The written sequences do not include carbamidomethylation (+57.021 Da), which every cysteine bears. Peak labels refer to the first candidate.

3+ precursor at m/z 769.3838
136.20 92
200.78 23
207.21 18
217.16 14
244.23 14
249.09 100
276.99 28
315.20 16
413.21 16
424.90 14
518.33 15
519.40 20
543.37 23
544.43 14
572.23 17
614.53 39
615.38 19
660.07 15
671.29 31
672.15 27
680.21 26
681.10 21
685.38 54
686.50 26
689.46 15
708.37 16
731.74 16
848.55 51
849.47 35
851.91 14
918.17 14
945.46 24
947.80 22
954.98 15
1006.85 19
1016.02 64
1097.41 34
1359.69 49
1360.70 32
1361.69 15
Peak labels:
m/z 249.09: a2
m/z 136.20: imm Y
m/z 685.38: y7
m/z 848.55: y8
m/z 1359.69: y13 or b12
m/z 614.53: y6
m/z 849.47: y8 isotope
m/z 1097.41: y20++
m/z 671.29: b12-H2O++ or y13-H2O++
m/z 276.99: b2
m/z 686.50: y7 isotope
m/z 680.21: b12++ or y13++
m/z 543.37: y5
m/z 947.80: y9
m/z 615.38: y6 isotope
m/z 1006.85: y19-H2O++
m/z 315.20: y3
m/z 424.90: b7++ or y8++
m/z 244.23: y2
Sequence: LYTEGFHVPEGEVYAAVEAPK
Probability correct: 0.99
PTMs: none
Molecular formula: C107H156N24O33
Theoretical neutral mass: 2305.1267 Da
Error: +1.3 ppm
Share of listed intensity explained: 62%
Measured neutral mass: 2305.130 Da
Order taken from the database: T3-E12, V17-E18, P20-K21

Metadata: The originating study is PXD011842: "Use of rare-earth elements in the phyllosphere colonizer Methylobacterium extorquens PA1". This sample is of Methylorubrum extorquens PA1 origin. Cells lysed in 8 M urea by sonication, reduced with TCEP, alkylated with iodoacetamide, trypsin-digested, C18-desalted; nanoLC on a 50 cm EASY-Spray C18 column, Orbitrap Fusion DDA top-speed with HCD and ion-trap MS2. The sample: strain: PA1; material: bacterial cells. Enzyme used for proteolysis: trypsin. Instrument used: Orbitrap Fusion. Fragmentation used: HCD. The fragment scans are low resolution (about ±0.5 m/z).